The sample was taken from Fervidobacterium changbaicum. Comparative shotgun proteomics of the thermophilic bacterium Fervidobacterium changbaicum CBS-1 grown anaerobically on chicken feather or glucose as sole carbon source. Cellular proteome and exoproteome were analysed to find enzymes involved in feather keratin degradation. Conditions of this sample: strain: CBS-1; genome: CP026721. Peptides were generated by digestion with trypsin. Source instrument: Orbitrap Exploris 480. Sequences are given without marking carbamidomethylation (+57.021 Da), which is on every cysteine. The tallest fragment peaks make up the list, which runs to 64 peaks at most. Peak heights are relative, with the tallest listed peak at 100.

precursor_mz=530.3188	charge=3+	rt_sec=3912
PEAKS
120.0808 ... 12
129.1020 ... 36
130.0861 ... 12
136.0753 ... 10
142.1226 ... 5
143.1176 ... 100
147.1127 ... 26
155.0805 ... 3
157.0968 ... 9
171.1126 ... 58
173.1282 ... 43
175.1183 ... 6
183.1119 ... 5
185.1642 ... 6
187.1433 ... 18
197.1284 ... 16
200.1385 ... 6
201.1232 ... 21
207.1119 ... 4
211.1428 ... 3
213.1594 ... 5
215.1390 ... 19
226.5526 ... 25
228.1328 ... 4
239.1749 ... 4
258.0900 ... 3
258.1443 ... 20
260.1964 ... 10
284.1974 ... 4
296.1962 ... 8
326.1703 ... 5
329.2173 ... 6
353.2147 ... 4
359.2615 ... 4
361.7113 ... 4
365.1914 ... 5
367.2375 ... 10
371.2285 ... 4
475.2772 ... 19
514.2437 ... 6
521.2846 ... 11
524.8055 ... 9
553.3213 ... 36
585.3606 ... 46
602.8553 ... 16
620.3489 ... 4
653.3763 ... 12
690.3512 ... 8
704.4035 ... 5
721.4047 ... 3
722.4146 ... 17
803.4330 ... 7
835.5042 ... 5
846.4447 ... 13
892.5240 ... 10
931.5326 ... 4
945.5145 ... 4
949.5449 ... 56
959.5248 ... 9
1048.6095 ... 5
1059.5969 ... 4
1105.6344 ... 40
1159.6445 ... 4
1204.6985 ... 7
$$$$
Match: AVITVGVGGLHPEVIK [high, 99%]
Theoretical neutral mass: 1587.9348 Da; Precursor error: -0.2 ppm; Matched intensity: 81%; Cleavages seen: 13 of 15; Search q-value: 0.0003; Measured neutral mass: 1587.935 Da; Peptide ends: one end was not made by the enzyme
Matched peaks:
m/z 143.1176: a2
m/z 171.1126: b2
m/z 949.5449: y9
m/z 585.3606: y5
m/z 173.1282: internal TV-28
m/z 1105.6344: y11
m/z 553.3213: y11^2
m/z 129.1020: y1-18
m/z 147.1127: y1
m/z 201.1232: internal TV
m/z 258.1443: internal TVG
m/z 475.2772: y9^2
m/z 215.1390: internal IT
m/z 187.1433: internal IT-28
m/z 722.4146: y6
m/z 602.8553: y12^2
m/z 197.1284: internal IT-18
m/z 130.0861: y1-17
m/z 653.3763: y13^2
m/z 260.1964: y2
m/z 892.5240: y8
m/z 367.2375: b4-18
m/z 524.8055: y10^2
m/z 157.0968: internal VG
m/z 1204.6985: y12
m/z 185.1642: internal VI-28
m/z 835.5042: y7
m/z 326.1703: internal PEV
m/z 183.1119: internal TV-18
m/z 365.1914: internal GGLH
m/z 1048.6095: y10
m/z 213.1594: internal VI
m/z 704.4035: y6-18
m/z 284.1974: b3
m/z 931.5326: y9-18
m/z 361.7113: y6^2
m/z 359.2615: y3
m/z 371.2285: internal ITVG
m/z 228.1328: internal GGL